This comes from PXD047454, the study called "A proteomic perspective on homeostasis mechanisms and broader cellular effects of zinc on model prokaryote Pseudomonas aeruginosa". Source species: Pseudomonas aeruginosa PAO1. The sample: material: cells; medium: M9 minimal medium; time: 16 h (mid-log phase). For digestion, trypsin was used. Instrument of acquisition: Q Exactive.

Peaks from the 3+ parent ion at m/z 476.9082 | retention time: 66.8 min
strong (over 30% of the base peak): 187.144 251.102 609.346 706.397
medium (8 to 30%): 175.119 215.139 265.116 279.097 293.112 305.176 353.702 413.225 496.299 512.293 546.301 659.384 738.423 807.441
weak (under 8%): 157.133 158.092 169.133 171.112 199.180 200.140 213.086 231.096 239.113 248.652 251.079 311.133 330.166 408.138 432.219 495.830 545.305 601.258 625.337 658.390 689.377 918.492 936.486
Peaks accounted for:
- 175.12: y1
- 413.23: y3
- 512.29: y4
- 609.35: y5
- 305.18: y5(2+)
- 706.40: y6
- 353.70: y6(2+)
- 807.44: y7
- 936.49: y8
- 215.14: b2
- 330.17: b3
- 158.09: y1-NH3
- 689.38: y6-NH3
- 187.14: a2
- 213.09: int. ET-H2O
- 231.10: int. ET
- 239.11: int. TH
- 251.10: int. DY-CO
- 265.12: int. YE-CO
- 279.10: int. DY
- 293.11: int. YE
- 408.14: int. DYE
Suggested sequence: TLDYETPPVTHR - 0.99
Formula: C63H97N17O21; Calculated monoisotopic mass: 1427.7045 Da; Intensity explained: 81%; Cleavages seen: 9 of 11; From protein: UPF0246 protein PA3539 (PA3539, Q9HY72); Protein positions: 10-21; Observed mass: 1427.703 Da